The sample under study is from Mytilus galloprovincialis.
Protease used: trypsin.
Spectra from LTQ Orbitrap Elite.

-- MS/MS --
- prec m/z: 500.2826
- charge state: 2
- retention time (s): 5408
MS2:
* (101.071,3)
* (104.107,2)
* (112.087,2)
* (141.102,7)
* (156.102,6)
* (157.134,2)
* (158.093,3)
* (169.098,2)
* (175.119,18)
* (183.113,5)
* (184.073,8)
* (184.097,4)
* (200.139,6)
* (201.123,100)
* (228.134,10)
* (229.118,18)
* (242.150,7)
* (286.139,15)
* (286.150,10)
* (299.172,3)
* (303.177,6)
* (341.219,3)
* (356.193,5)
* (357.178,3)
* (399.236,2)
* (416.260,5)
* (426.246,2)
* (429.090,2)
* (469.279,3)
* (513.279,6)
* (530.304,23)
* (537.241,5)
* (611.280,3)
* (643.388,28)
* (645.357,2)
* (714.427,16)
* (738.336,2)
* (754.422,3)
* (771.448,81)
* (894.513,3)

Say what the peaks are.
175.119 (y1), 303.177 (y2), 416.260 (y3), 530.304 (y4), 643.388 (y5), 714.427 (y6), 771.448 (y7), 229.118 (b2), 286.139 (b3), 357.178 (b4), 158.093 (y1-NH3), 286.150 (y2-NH3), 399.236 (y3-NH3), 513.279 (y4-NH3), 754.422 (y7-NH3), 201.123 (a2), 200.139 (int. IN-CO), 228.134 (int. IN), 242.150 (int. IQ), 299.172 (int. AIN), 341.219 (int. INI), 356.193 (int. NIQ), 469.279 (int. INIQ), 101.071 (Q immonium), 112.087 (R-NH3 immonium)

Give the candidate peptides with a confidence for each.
{"DLGAINIQR": "high, 95%"}

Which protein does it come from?
NAD(P)H oxidase (H2O2-forming) (MGAL_10B003361, A0A8B6EV54), residues 444 to 452 (shared; other genes: 2).

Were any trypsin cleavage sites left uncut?
Missed sites: 0.

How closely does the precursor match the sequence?
The calculated m/z comes out at 500.2827, for an error of -0.2 ppm.

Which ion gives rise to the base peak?
m/z 201.123 is due to a2, that is, the first 2 residues (DL), charge 1+, minus CO.